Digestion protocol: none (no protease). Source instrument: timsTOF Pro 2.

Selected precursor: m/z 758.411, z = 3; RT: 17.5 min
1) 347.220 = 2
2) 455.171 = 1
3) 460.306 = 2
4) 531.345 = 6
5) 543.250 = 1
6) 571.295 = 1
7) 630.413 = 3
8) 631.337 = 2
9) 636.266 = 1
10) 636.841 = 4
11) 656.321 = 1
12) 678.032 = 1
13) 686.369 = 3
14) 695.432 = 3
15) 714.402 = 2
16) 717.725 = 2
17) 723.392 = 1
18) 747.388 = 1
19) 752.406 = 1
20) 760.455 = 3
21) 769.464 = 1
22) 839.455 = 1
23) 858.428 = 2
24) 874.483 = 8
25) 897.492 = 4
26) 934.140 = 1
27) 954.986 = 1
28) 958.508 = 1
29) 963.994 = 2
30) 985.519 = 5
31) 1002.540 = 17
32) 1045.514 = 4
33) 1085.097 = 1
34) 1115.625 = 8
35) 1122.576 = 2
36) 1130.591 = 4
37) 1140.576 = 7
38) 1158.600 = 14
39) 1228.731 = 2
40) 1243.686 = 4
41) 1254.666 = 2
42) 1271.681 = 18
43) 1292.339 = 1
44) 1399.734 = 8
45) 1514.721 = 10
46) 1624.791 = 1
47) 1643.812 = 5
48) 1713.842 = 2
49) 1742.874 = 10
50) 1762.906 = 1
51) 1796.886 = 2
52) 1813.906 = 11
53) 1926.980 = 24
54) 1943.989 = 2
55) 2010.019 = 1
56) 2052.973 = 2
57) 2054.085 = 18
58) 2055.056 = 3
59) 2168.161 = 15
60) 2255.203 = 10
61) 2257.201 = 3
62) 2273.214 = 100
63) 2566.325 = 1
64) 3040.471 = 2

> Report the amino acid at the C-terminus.
The residue is serine (S).

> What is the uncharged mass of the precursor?
A neutral mass of 2272.211 Da follows from (m/z − 1.00728) × 3.

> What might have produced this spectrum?
GKKETSPETSLIQDEVALKLS (confidence 99%)

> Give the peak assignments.
precursor (2273.214), b18 (1926.980), b12 (1271.681), y9 (1002.540), b20 (2168.161), b11 (1158.600), b17 (1813.906), b16 (1742.874), b14 (1514.721), y10 (1115.625), b13 (1399.734), y8 (874.483), b11-H2O (1140.576), y5 (531.345), y9-NH3 (985.519), b15 (1643.812), b10 (1045.514), a12 (1243.686), a11 (1130.591), y6 (630.413), b19 (2055.056), y3 (347.220), y4 (460.306), b6 (631.337), b12-NH3 (1254.666), y11 (1228.731), b17-NH3 (1796.886), b18^2 (963.994), b18-H2O^2 (954.986), b11-NH3^2 (571.295), precursor-H2O^3 (752.406)

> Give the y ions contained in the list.
y3, y4, y5, y6, y8, y9, y10 and y11.